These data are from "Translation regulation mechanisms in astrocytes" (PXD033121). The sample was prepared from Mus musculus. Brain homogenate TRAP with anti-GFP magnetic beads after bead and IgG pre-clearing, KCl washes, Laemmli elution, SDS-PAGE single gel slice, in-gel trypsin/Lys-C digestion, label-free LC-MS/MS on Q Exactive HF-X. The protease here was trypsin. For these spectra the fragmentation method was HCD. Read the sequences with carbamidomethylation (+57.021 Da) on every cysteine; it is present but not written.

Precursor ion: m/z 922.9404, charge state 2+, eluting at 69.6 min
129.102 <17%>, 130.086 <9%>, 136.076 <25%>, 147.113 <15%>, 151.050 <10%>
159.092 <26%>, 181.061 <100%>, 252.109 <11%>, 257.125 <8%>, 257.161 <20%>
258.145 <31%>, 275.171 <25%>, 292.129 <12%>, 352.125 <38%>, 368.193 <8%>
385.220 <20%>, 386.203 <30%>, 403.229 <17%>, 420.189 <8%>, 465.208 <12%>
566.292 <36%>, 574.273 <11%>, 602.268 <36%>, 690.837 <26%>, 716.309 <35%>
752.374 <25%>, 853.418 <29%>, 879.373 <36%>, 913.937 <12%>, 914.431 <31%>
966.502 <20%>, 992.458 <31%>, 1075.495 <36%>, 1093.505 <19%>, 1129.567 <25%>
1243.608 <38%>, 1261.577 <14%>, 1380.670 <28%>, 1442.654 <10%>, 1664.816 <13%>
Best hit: ASENIYSNLTWYQQK
ID confidence: 70%
Other possibilities: nothing close
Assigned peaks: 129.102: y1-H2O, 130.086: y1-NH3, 136.076: imm(Y), 147.113: y1, 159.092: imm(W), 257.125: int(QQ), 257.161: y2-H2O, 258.145: y2-NH3, 275.171: y2, 292.129: int(YQ), 385.220: y3-H2O, 386.203: y3-NH3, 403.229: y3, 420.189: int(YQQ), 566.292: y4, 752.374: y5, 853.418: y6, 879.373: b8, 913.937: precursor-H2O^2+, 914.431: precursor-NH3^2+, 966.502: y7, 992.458: b9, 1075.495: b10-H2O, 1093.505: b10, 1261.577: b11-H2O, 1442.654: b12